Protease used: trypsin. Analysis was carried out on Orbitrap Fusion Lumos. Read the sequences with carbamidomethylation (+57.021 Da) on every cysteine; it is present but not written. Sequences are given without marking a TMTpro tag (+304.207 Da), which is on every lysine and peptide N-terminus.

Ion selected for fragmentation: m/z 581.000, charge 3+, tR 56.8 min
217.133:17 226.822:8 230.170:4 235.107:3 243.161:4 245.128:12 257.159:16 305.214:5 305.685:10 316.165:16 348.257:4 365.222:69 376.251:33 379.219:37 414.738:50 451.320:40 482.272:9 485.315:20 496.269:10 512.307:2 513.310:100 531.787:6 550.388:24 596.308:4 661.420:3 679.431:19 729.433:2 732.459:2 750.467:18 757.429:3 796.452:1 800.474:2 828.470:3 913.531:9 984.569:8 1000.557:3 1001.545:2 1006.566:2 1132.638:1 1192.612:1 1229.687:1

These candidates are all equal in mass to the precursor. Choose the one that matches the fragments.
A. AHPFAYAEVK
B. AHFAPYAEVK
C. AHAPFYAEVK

Option A. Counting the matched b and y ions gives 17 for A, 13 for B and 13 for C.

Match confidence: 99%
Peak annotations:
int. PF-CO: 217.133
int. AY: 235.107
int. PF: 245.128
b2++: 257.159
tag ion: 305.214
b3++: 305.685
int. PFA: 316.165
a1: 348.257
b1: 376.251
b4++: 379.219
b5++: 414.738
y1: 451.320
a2: 485.315
b6++: 496.269
b2: 513.310
b7++: 531.787
y2: 550.388
b8++: 596.308
y3-H2O: 661.420
y3: 679.431
a4: 729.433
y4-H2O: 732.459
y4: 750.467
b4: 757.429
a5: 800.474
b5: 828.470
y5: 913.531
y6: 984.569